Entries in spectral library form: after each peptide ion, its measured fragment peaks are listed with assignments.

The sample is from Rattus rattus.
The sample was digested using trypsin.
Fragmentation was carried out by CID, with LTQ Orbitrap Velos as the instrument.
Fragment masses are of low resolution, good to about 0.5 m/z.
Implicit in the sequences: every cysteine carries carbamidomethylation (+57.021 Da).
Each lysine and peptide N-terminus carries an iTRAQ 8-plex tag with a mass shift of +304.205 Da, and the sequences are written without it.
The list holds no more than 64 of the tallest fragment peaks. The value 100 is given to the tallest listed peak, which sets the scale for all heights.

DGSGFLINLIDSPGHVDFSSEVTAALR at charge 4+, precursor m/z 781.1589
288.3 -> 11 "y2",
359.3 -> 16 "y3",
420.3 -> 11 "b1",
430.3 -> 13 "y4",
497.9 -> 15,
531.3 -> 60 "y5",
532.3 -> 20 "y5 M+1",
554.9 -> 23,
611.6 -> 100 "b9(2+)",
612.4 -> 14,
614.4 -> 14,
618.1 -> 20,
621.5 -> 10 "b4",
630.4 -> 53 "y6",
631.5 -> 16 "y6 M+1",
668.0 -> 23,
695.9 -> 12,
705.6 -> 21,
731.8 -> 17,
739.6 -> 13,
753.4 -> 13,
793.7 -> 16 "y15(2+)",
825.9 -> 20,
828.5 -> 11,
837.4 -> 34 "y16(2+) or b14-H2O(2+)",
838.2 -> 12,
846.7 -> 13,
865.1 -> 42,
876.8 -> 18,
881.5 -> 55 "b6",
882.6 -> 25 "b6 M+1",
885.7 -> 22,
892.1 -> 10,
893.0 -> 10,
894.8 -> 74 "y17(2+)",
895.6 -> 16,
897.6 -> 14,
898.7 -> 41,
916.4 -> 55,
933.3 -> 18,
934.5 -> 16,
941.9 -> 13,
942.6 -> 15,
943.7 -> 15,
946.2 -> 31,
951.3 -> 73 "y18(2+)",
952.1 -> 35,
983.8 -> 22,
994.7 -> 29 "b7",
995.7 -> 19 "b7 M+1",
1008.4 -> 12,
1021.9 -> 14 "b17(2+)",
1022.6 -> 16,
1055.8 -> 14,
1064.9 -> 17 "y20(2+)",
1095.3 -> 22 "b18(2+)",
1108.7 -> 16 "b8",
1109.7 -> 16,
1129.9 -> 11,
1139.0 -> 28 "b19(2+)",
1140.1 -> 11,
1247.0 -> 26 "b21(2+)",
1247.7 -> 12,
1258.8 -> 10
Confidence: confident, 99%

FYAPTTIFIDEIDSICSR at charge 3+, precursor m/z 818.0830
313.2 -> 11,
422.2 -> 39 "y3",
452.4 -> 11 "b1",
475.3 -> 21,
484.4 -> 8,
505.2 -> 14,
507.2 -> 7,
535.3 -> 25 "y4",
540.9 -> 48,
549.8 -> 19,
615.4 -> 16 "b2",
616.3 -> 6 "b2 M+1",
622.3 -> 54 "y5",
623.5 -> 45,
680.1 -> 28 "b9(2+)",
686.4 -> 41 "b3",
687.5 -> 16 "b3 M+1",
702.5 -> 7,
719.4 -> 18 "y6-H2O",
737.4 -> 100 "y6",
738.5 -> 30 "y6 M+1",
781.9 -> 6,
788.5 -> 6,
831.5 -> 6,
832.5 -> 10 "y7-H2O",
833.5 -> 8,
850.5 -> 34 "y7",
851.5 -> 11 "y7 M+1",
858.8 -> 45 "b12(2+)",
884.7 -> 7,
915.9 -> 9 "b13(2+)",
916.6 -> 17,
917.6 -> 9,
950.4 -> 12,
951.1 -> 13,
959.9 -> 25 "b14(2+)",
960.6 -> 6,
967.6 -> 17 "b6-H2O",
968.5 -> 8 "b6-H2O M+1",
978.5 -> 13,
979.6 -> 22 "y8",
980.5 -> 9 "y8 M+1",
985.6 -> 18 "b6",
986.6 -> 11 "b6 M+1",
1007.4 -> 74 "b15-H2O(2+)",
1016.0 -> 7 "b15(2+)",
1016.7 -> 12,
1076.5 -> 10 "y9-H2O",
1079.7 -> 7,
1080.6 -> 7,
1094.5 -> 48 "y9",
1095.6 -> 25 "y9 M+1",
1096.7 -> 17,
1098.6 -> 67 "b7",
1099.6 -> 30 "b7 M+1",
1140.1 -> 10,
1207.6 -> 11 "y10",
1208.5 -> 6 "y10 M+1",
1245.6 -> 30 "b8",
1246.6 -> 27 "b8 M+1",
1354.7 -> 7 "y11",
1355.7 -> 7 "y11 M+1",
1358.9 -> 13 "b9",
1359.7 -> 8 "b9 M+1"
Confidence: confident, 99%

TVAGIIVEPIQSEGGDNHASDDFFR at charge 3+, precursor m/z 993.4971
388.3 -> 14,
469.3 -> 41 "y3",
470.3 -> 14 "y3 M+1",
505.3 -> 15 "b2",
555.0 -> 10 "y9(2+)",
576.4 -> 16 "b3",
584.3 -> 52 "y4",
585.4 -> 11 "y4 M+1",
633.4 -> 29 "b4",
634.4 -> 9 "b4 M+1",
669.5 -> 16 "y12(2+)",
699.4 -> 11 "y5",
718.5 -> 12 "a5",
746.5 -> 71 "b5",
747.6 -> 21 "b5 M+1",
777.6 -> 11 "y14(2+)",
786.4 -> 43 "y6",
787.4 -> 19 "y6 M+1",
824.6 -> 8,
832.8 -> 18,
833.5 -> 11,
841.6 -> 10 "b6-H2O or y15(2+)",
857.5 -> 44 "y7",
858.5 -> 31 "y7 M+1",
859.6 -> 67 "b6",
860.7 -> 22 "b6 M+1",
937.8 -> 12,
938.7 -> 11,
946.8 -> 52 "y17(2+)",
947.6 -> 16,
958.7 -> 39 "b7",
959.7 -> 18 "b7 M+1",
1060.8 -> 9 "y19(2+)",
1061.8 -> 20 "b18(2+)",
1069.8 -> 8 "b8-H2O",
1087.7 -> 100 "b8",
1088.7 -> 48 "b8 M+1",
1089.7 -> 10,
1108.5 -> 26 "y9",
1109.5 -> 14 "y9 M+1",
1117.3 -> 13 "y20(2+)",
1198.4 -> 13 "b21(2+)",
1202.3 -> 12 "y22(2+)",
1237.8 -> 14 "y23(2+)",
1255.9 -> 19 "b22(2+)",
1280.4 -> 13,
1281.5 -> 8,
1297.6 -> 20,
1298.9 -> 12,
1320.6 -> 8,
1329.3 -> 8 "b23(2+)",
1337.6 -> 47 "y12",
1338.6 -> 37 "y12 M+1",
1466.6 -> 10 "y13",
1536.6 -> 8 "y14-NH3",
1553.6 -> 26 "y14",
1554.6 -> 19 "y14 M+1",
1555.6 -> 9,
1664.6 -> 11,
1665.7 -> 10,
1681.7 -> 8 "y15",
1892.1 -> 21,
1893.0 -> 14,
1893.8 -> 15
Confidence: confident, 99%

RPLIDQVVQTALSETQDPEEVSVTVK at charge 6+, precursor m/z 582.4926
275.8 -> 8 "y2(2+)",
326.4 -> 7,
356.1 -> 6,
376.1 -> 5,
409.5 -> 11,
412.4 -> 6,
450.3 -> 12 "b5(2+)",
451.4 -> 100 "y1",
452.4 -> 18 "y1 M+1",
479.9 -> 10,
485.6 -> 12,
503.5 -> 33,
509.6 -> 11,
514.5 -> 41 "b6(2+)",
515.4 -> 5,
537.4 -> 5,
541.5 -> 9 "b2-NH3",
542.3 -> 6,
546.3 -> 9,
547.2 -> 19,
549.6 -> 7,
550.4 -> 30 "y2",
551.5 -> 5 "y2 M+1",
601.7 -> 6,
607.2 -> 6,
613.3 -> 30 "b8(2+)",
614.0 -> 14,
637.7 -> 6,
641.2 -> 12,
646.5 -> 22 "y9(2+)",
647.2 -> 19,
651.5 -> 24 "y3",
652.7 -> 21,
653.6 -> 6,
659.7 -> 4,
672.8 -> 7,
677.3 -> 15,
678.1 -> 8,
681.8 -> 5,
689.5 -> 5,
695.1 -> 5,
704.1 -> 19 "y10(2+)",
706.4 -> 10,
711.0 -> 5,
718.9 -> 6,
722.5 -> 12,
727.2 -> 5,
728.2 -> 37 "b10(2+)",
731.8 -> 9,
734.1 -> 9,
736.2 -> 5,
749.3 -> 6,
750.2 -> 11,
754.8 -> 6,
755.8 -> 7,
756.6 -> 4,
763.7 -> 21 "b11(2+)",
764.6 -> 5,
768.1 -> 5,
820.3 -> 14 "b12(2+)",
840.7 -> 6,
846.5 -> 8,
852.5 -> 5,
928.3 -> 5
Confidence: confident, 99%

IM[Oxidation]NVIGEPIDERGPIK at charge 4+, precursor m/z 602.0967
187.1 -> 2,
219.3 -> 2,
262.2 -> 2,
283.1 -> 2,
300.2 -> 3,
305.4 -> 2,
335.5 -> 2,
340.2 -> 7,
367.3 -> 5,
375.9 -> 18,
389.9 -> 50 "b4(2+)",
418.4 -> 14 "b1",
419.5 -> 2 "b1 M+1",
430.0 -> 3,
443.7 -> 18 "y9(3+)",
446.4 -> 17 "b5(2+)",
451.4 -> 5 "y1",
466.4 -> 2,
474.7 -> 7,
475.4 -> 4,
502.5 -> 3 "y6(2+)",
516.3 -> 2,
539.4 -> 8,
543.4 -> 9 "y12(3+)",
544.1 -> 2,
556.9 -> 2,
560.0 -> 3 "y7(2+)",
560.6 -> 2,
564.4 -> 3 "y2",
565.4 -> 6 "b2",
566.3 -> 2 "b2 M+1",
611.4 -> 2,
636.3 -> 2,
644.0 -> 2,
647.0 -> 2,
665.1 -> 87 "y9(2+)",
665.9 -> 4,
679.4 -> 18 "b3",
680.4 -> 6 "b3 M+1",
681.5 -> 2,
700.7 -> 3,
703.9 -> 2,
729.7 -> 12 "y10(2+)",
730.6 -> 2,
748.7 -> 3,
758.2 -> 96 "y11(2+)",
759.1 -> 9,
777.8 -> 4,
778.5 -> 31 "b4",
779.5 -> 10 "b4 M+1",
787.6 -> 4,
805.7 -> 3,
814.7 -> 100 "y12(2+)",
815.6 -> 13,
819.8 -> 2,
829.7 -> 3,
891.6 -> 17 "b5",
892.7 -> 3 "b5 M+1",
900.7 -> 5,
917.6 -> 3,
948.7 -> 3 "b6",
949.6 -> 2 "b6 M+1",
1077.6 -> 6 "b7",
1078.6 -> 2 "b7 M+1"
Confidence: confident, 99%

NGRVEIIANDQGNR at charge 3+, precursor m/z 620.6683
201.1 -> 10,
219.2 -> 7,
316.8 -> 8 "b3(2+)",
416.8 -> 8,
418.3 -> 8,
419.3 -> 8 "b1",
430.7 -> 39 "b5(2+)",
431.5 -> 7,
451.3 -> 10,
452.4 -> 6,
456.3 -> 20 "y4-H2O",
457.2 -> 26 "y4-NH3",
473.3 -> 9,
474.3 -> 92 "y4",
475.2 -> 19 "y4 M+1",
487.4 -> 24 "b6(2+)",
507.3 -> 8,
535.4 -> 6,
539.4 -> 7,
543.8 -> 31 "b7(2+)",
556.4 -> 6 "y10-H2O(2+)",
563.1 -> 7,
579.3 -> 13 "b8(2+)",
580.0 -> 6,
588.1 -> 11,
589.0 -> 19,
590.3 -> 7,
592.3 -> 9,
636.5 -> 18 "b9(2+)",
685.5 -> 18,
686.3 -> 11,
692.0 -> 7,
694.0 -> 100 "b10(2+)",
702.7 -> 7,
703.4 -> 21 "y6",
721.6 -> 7 "y13(2+)",
757.6 -> 8,
769.8 -> 6,
774.3 -> 32 "y7",
775.5 -> 11 "y7 M+1",
777.6 -> 6 "b12-H2O(2+)",
778.7 -> 34,
821.7 -> 10,
823.5 -> 9,
843.6 -> 21 "b13(2+) or b5-NH3",
848.6 -> 9,
849.8 -> 7,
850.7 -> 11,
851.6 -> 6,
856.3 -> 6,
857.3 -> 9,
858.2 -> 13,
859.3 -> 13,
860.4 -> 12,
861.3 -> 7,
887.5 -> 16 "y8",
934.6 -> 9,
935.6 -> 10,
956.6 -> 6 "b6-NH3",
973.7 -> 13 "b6",
1000.6 -> 11 "y9",
1020.5 -> 6,
1082.6 -> 9,
1086.7 -> 6 "b7"
Confidence: confident, 99%